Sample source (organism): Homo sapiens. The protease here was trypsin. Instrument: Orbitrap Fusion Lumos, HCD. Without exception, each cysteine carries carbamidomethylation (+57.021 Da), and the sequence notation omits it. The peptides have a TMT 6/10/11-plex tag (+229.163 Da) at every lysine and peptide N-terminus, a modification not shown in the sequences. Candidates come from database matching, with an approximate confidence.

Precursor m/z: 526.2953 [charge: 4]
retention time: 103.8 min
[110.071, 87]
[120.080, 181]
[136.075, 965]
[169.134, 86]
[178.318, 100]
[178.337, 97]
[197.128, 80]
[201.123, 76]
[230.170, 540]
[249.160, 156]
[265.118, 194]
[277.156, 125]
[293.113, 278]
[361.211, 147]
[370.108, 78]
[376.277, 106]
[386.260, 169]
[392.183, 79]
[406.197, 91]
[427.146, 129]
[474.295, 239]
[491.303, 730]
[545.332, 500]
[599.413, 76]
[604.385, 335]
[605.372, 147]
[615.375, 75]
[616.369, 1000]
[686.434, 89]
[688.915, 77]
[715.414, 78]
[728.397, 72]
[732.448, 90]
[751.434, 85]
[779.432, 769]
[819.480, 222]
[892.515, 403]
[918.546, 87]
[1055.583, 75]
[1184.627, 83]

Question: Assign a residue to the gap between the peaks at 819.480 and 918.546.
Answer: Delta = 99.066; match: valine (V) (residue mass 99.068).

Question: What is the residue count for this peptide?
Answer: It contains 14 residues.

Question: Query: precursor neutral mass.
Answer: Neutral mass: 2101.152 Da; formula: (m/z − 1.00728) × 4.

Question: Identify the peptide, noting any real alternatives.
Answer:
- MLAAYLYEVSQLKD (prob. 0.99)

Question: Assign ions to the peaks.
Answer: {"Imm-Y": 136.075, "tag ion": 230.170, "int. YL-CO": 249.160, "int. YE-CO": 265.118, "int. YL": 277.156, "int. YE": 293.113, "b1": 361.211, "int. YEV": 392.183, "int. LYE": 406.197, "b2": 474.295, "y2": 491.303, "b3": 545.332, "int. QLK": 599.413, "y3": 604.385, "b4": 616.369, "y4-NH3": 715.414, "y4": 732.448, "a5": 751.434, "b5": 779.432, "y5": 819.480, "b6": 892.515, "y6": 918.546, "b7": 1055.583, "b8": 1184.627}